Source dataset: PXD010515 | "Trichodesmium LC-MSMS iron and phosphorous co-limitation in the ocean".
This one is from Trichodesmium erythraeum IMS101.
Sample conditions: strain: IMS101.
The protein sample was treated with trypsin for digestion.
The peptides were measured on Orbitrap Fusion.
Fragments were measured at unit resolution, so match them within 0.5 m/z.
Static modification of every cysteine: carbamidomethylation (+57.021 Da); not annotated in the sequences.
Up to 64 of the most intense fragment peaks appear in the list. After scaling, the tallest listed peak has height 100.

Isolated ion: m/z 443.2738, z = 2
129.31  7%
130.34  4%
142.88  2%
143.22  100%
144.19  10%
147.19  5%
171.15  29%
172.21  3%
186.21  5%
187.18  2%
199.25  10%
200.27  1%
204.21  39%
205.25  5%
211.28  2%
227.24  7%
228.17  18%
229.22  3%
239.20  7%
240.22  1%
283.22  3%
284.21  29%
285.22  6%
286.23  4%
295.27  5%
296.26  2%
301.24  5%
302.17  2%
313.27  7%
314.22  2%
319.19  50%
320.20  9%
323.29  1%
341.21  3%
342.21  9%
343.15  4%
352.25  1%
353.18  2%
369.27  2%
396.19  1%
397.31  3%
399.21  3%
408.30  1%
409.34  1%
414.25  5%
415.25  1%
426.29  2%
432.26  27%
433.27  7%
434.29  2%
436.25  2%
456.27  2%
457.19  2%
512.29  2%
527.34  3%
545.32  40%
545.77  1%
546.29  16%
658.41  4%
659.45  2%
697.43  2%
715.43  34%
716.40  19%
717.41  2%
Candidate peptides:
- GLGILIDGK: 99%
PTMs: none
Monoisotopic mass: 884.5331 Da
Precursor error: -0.1 ppm
Intensity explained: 68%
Bond coverage: 7 of 8
Precursor neutral mass: 884.533 Da
Annotation:
| m/z | ion |
|---|---|
| 147.19 | y(1) |
| 204.21 | y(2) |
| 319.19 | y(3) |
| 432.26 | y(4) |
| 545.32 | y(5) |
| 658.41 | y(6) |
| 715.43 | y(7) |
| 171.15 | b(2) |
| 228.17 | b(3) |
| 341.21 | b(4) |
| 186.21 | y(2)-H2O |
| 301.24 | y(3)-H2O |
| 414.25 | y(4)-H2O |
| 527.34 | y(5)-H2O |
| 436.25 | b(5)-H2O |
| 143.22 | a(2) |
| 313.27 | a(4) |
| 433.27 | y(4) 13C |
| 659.45 | y(6) 13C |
| 716.40 | y(7) 13C |